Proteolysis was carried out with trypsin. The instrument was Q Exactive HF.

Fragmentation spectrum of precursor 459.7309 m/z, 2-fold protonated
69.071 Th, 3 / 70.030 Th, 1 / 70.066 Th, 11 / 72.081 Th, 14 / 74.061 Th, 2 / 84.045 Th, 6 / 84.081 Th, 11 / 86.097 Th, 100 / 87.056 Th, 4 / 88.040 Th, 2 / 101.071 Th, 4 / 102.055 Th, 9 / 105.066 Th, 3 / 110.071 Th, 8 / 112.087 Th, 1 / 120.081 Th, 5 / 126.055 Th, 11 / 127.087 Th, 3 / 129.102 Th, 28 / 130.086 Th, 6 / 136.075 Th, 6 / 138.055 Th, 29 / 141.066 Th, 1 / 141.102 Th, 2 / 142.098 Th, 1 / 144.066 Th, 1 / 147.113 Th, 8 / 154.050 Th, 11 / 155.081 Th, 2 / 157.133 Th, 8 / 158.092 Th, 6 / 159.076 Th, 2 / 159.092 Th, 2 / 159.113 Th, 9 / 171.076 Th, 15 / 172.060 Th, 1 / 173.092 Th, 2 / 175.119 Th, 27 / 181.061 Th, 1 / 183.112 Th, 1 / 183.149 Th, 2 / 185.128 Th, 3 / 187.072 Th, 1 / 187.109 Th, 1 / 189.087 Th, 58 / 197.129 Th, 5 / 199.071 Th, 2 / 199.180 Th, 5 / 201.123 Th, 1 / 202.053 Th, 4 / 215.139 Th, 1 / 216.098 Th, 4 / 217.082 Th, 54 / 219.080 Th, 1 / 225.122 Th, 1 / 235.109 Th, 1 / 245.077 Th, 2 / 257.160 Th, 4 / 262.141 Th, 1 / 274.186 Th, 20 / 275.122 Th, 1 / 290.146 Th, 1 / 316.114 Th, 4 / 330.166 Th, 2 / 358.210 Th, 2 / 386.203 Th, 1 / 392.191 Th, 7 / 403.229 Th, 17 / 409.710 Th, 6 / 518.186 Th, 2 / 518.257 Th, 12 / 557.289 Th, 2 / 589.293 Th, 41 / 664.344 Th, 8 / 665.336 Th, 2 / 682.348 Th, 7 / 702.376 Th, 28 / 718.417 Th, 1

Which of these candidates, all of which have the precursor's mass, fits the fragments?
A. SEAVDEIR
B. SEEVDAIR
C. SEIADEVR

C, i.e. SEIADEVR. Count of matched b and y ions: 3 for A, 3 for B and 8 for C.

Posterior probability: 99%
Peak identities:
- imm L/I, 86.097
- a2, 189.087
- b2, 217.082
- y5, 589.293
- y6, 702.376
- y1, 175.119
- y2, 274.186
- y3, 403.229
- imm V, 72.081
- y4, 518.257
- imm E, 102.055
- int. IA-28, 157.133
- y1-17, 158.092
- imm E-18, 84.045
- y2-17, 257.160
- int. ADE, 316.114
- int. IA, 185.128
- b3, 330.166
- b2-18, 199.071
- int. DE, 245.077
- int. AD-28, 159.076
- imm D, 88.040
- imm R-17, 112.087
- int. AD, 187.072
- y3-17, 386.203